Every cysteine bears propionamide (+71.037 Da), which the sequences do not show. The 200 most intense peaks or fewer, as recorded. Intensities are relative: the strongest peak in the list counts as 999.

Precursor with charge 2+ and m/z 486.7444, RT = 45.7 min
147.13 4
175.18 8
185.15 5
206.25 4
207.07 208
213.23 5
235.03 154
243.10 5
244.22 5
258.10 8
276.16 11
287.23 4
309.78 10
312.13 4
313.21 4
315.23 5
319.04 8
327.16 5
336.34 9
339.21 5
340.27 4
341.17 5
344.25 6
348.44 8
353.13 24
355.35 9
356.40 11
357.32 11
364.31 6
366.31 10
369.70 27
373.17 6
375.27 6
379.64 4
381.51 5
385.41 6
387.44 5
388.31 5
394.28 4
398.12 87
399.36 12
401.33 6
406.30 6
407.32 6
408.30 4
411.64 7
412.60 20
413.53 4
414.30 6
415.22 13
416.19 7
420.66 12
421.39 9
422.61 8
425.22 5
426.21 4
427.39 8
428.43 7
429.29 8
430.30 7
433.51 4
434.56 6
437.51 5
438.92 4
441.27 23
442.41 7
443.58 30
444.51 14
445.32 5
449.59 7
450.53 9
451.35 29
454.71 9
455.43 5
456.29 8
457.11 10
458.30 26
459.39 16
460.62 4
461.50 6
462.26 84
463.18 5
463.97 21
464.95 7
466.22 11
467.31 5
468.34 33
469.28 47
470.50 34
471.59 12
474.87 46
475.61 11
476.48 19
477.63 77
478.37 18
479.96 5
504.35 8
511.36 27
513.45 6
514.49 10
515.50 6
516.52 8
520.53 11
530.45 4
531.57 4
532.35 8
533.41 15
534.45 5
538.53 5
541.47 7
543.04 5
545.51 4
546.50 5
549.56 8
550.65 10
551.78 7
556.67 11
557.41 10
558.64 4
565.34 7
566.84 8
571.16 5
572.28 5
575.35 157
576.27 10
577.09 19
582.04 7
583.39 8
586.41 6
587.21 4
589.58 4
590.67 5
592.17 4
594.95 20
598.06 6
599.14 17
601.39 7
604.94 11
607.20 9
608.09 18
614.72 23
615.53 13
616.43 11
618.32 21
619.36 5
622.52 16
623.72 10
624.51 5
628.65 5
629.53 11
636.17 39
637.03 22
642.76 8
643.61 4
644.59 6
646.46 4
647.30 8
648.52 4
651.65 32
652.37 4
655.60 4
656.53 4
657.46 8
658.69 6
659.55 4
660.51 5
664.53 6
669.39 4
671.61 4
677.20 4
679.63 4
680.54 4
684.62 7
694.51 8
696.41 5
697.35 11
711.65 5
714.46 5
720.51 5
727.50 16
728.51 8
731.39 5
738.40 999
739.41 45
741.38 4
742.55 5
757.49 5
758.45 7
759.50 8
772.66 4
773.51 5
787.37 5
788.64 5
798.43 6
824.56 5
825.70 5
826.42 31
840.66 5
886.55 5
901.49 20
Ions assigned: 207.07 (a2); 235.03 (b2); 369.70 (y5(2+)); 398.12 (b3); 451.35 (y6(2+)); 462.26 (y3); 463.18 (y3 M+1); 511.36 (b4); 575.35 (y4); 576.27 (y4 M+1); 738.40 (y5); 739.41 (y5 M+1); 826.42 (b6)
Peptide: AYYLWEK 99%
Elemental formula: C49H65N9O12 | Monoisotopic mass: 971.4753 Da | Share of listed intensity explained: 51% | Bond coverage: 5 of 6 | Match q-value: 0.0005 | Neutral mass: 971.474 Da

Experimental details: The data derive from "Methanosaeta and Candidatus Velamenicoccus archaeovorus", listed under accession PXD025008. Conditions of this sample: run type: fraction series; organism: Methanosaeta and Candidatus Velamenicoccus archaeovorus (enrichment culture); material: cells; medium: methanogenic medium with limonene as carbon source; extract: 10 000 S pellet (10kS cells); fraction: gel slice 10. Proteins were subjected to digestion with trypsin. The instrument in this experiment was LTQ Orbitrap Velos; ions were fragmented by CID. Fragments were measured at unit resolution, so match them within 0.5 m/z.